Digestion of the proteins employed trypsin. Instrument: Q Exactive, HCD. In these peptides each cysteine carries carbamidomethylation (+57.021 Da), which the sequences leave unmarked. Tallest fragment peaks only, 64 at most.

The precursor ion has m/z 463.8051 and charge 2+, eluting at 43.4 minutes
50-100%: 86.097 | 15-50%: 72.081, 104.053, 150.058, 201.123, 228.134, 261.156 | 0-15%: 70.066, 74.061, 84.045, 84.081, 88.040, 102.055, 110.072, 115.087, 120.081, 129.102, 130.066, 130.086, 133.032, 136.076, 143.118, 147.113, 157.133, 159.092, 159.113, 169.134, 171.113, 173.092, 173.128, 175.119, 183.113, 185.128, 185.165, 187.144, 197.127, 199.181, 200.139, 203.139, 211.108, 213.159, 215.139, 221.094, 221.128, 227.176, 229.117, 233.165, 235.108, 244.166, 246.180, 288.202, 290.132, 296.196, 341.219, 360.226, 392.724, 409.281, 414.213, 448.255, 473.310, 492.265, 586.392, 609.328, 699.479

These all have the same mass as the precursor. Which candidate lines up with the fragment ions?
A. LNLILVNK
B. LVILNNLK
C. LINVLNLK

Best fit: A
b and y ions matched: 8 for A, 2 for B and 5 for C.

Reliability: confident
What each peak is:
m/z 72.081: immonium V
m/z 84.081: immonium K-NH3
m/z 86.097: immonium L/I
m/z 129.102: y1-H2O
m/z 130.086: y1-NH3
m/z 147.113: y1
m/z 185.165: internal-LV-CO
m/z 199.181: internal-LI-CO
m/z 200.139: a2
m/z 211.108: b2-NH3
m/z 213.159: internal-LV
m/z 227.176: internal-LI
m/z 228.134: b2
m/z 261.156: y2
m/z 341.219: b3
m/z 360.226: y3
m/z 473.310: y4
m/z 586.392: y5
m/z 699.479: y6